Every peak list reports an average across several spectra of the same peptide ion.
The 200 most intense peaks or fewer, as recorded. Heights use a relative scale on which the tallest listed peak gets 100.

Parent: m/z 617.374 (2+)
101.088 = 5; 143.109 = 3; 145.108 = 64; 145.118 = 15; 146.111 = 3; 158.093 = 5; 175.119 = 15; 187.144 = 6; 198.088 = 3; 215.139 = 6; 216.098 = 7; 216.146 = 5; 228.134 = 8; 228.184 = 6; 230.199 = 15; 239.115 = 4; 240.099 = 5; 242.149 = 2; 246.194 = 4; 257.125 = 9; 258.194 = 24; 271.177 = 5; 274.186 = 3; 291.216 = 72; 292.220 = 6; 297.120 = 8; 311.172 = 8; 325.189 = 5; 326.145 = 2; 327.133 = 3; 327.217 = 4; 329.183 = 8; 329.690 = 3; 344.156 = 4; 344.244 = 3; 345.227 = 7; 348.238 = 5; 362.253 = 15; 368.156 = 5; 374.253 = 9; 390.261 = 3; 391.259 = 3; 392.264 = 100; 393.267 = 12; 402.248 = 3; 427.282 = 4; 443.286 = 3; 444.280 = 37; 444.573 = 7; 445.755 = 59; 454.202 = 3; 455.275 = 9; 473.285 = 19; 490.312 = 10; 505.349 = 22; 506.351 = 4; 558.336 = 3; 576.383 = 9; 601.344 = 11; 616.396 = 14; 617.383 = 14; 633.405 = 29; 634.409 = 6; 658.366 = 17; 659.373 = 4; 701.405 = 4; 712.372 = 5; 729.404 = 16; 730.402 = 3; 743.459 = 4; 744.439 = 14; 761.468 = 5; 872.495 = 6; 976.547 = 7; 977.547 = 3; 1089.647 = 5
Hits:
  [iTRAQ4plex]-LSQQGAITK[iTRAQ4plex] - 99%
Formula: C48[13C]6H96N14[15N]2O16 | Share of listed intensity explained: 64% | Bonds covered: 8 of 8 | Order not fixed by the main ion series: none
Fragment matches: 145.108 -> cleaved tag, 146.111 -> cleaved tag+i, 187.144 -> internal-IT-28, 198.088 -> internal-SQ-18, 215.139 -> internal-IT, 216.098 -> internal-SQ, 230.199 -> a(1), 242.149 -> internal-GAI, 257.125 -> internal-QQ, 258.194 -> b(1), 274.186 -> y(1)-17, 291.216 -> y(1), 292.220 -> y(1)+i, 326.145 -> internal-SQQ-18, 327.217 -> b(2)-18, 344.156 -> internal-SQQ, 345.227 -> b(2), 374.253 -> y(2)-18, 392.264 -> y(2), 393.267 -> y(2)+i, 455.275 -> b(3)-18, 473.285 -> b(3), 505.349 -> y(3), 506.351 -> y(3)+i, 576.383 -> y(4), 601.344 -> b(4), 617.383 -> p^2, 633.405 -> y(5), 634.409 -> y(5)+i, 658.366 -> b(5), 659.373 -> b(5)+i, 701.405 -> a(6), 712.372 -> b(6)-17, 729.404 -> b(6), 730.402 -> b(6)+i, 743.459 -> y(6)-18, 744.439 -> y(6)-17, 761.468 -> y(6), 872.495 -> y(7)-17

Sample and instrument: Sample: Arabidopsis thaliana. MS2 fragmentation method: HCD.